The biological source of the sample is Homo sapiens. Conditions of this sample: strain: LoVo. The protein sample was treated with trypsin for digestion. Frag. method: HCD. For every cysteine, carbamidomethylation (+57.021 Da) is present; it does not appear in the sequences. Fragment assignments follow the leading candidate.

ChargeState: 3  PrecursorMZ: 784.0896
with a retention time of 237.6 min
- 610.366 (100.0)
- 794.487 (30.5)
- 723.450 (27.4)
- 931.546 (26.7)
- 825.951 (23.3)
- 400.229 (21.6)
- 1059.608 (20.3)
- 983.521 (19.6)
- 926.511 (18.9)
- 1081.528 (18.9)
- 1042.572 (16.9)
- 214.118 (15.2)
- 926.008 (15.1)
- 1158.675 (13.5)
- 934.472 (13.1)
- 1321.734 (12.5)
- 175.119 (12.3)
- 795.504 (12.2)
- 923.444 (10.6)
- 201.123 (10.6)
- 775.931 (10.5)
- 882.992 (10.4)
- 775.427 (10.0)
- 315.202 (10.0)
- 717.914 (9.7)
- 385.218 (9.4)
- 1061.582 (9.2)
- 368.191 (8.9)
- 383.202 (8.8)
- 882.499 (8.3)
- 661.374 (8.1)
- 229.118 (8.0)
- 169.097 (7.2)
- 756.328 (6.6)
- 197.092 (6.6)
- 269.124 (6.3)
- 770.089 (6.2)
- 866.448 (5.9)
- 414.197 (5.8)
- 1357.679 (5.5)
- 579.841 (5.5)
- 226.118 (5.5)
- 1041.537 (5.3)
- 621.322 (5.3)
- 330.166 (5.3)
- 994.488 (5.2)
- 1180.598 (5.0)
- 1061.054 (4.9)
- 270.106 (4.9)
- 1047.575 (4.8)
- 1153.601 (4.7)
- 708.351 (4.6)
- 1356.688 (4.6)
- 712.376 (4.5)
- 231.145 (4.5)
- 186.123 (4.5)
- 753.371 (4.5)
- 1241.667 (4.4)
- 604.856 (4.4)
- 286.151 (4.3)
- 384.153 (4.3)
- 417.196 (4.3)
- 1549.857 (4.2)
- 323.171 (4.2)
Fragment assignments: {"175.119": "y1", "201.123": "int(SL)", "226.118": "int(PQ)", "229.118": "int(DL)", "286.151": "y2-NH3", "330.166": "int(LTD)", "368.191": "b3-NH3", "383.202": "y3-NH3", "385.218": "b3", "400.229": "y3", "417.196": "int(DSLT)", "579.841": "y10 2+", "610.366": "y5", "661.374": "y11 2+", "717.914": "y12 2+", "723.450": "y6", "775.427": "y13 2+", "775.931": "y13 2+ M+1", "794.487": "y7", "825.951": "y14 2+", "882.499": "y15 2+", "926.008": "y16 2+", "926.511": "y16 2+ M+1", "931.546": "y8", "983.521": "y17 2+", "1042.572": "y9-NH3", "1047.575": "y18 2+", "1059.608": "y9", "1158.675": "y10", "1321.734": "y11", "1549.857": "y13"}
Rank 1: (+43.01)-VNKDSLTDLYVQHAIPLPQR [90%]; else VNK(+43.01)DSLTDLYVQHAIPLPQR [5%]
Theoretical neutral mass: 2349.2441 Da | Precursor mass error: +1.2 ppm | Bond coverage: 16 of 19 | From protein: Ashwin (C2orf49, Q9BVC5) | Protein positions: 44-63 | Organism: Homo sapiens | Precursor neutral mass: 2349.247 Da